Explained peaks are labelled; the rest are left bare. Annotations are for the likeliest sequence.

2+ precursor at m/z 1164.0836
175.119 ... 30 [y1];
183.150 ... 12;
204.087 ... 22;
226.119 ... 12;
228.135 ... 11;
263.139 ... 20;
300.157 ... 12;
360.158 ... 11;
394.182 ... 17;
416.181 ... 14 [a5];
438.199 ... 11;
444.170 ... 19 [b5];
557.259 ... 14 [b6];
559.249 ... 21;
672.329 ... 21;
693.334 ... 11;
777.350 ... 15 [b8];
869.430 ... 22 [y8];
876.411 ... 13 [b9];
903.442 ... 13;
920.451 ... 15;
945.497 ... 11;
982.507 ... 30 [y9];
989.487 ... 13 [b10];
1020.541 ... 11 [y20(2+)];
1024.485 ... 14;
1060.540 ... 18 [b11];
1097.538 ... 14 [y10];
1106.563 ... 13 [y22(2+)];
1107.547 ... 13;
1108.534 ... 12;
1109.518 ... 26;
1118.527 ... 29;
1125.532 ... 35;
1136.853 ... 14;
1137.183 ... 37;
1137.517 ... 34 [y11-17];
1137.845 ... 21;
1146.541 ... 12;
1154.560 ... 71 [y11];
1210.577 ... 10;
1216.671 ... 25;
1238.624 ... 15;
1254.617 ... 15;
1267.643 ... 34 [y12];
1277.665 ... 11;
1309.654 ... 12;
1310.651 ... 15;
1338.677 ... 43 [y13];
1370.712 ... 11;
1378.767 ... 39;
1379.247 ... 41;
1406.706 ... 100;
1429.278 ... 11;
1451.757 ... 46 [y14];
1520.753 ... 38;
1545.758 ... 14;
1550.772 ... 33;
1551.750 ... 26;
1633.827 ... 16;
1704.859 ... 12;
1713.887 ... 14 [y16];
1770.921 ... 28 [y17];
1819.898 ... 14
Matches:
1. N[Deamidated]GDGVIGYVLAIGDIGHNDSIAR (98%)
Molecular formula: C100H159N29O35; Precursor mass error: -1.2 ppm; Share of listed intensity explained: 36%; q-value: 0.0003; Order taken from the database: G2-D3, G4-V5, G16-A22

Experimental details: The peptides come from proteins digested with trypsin.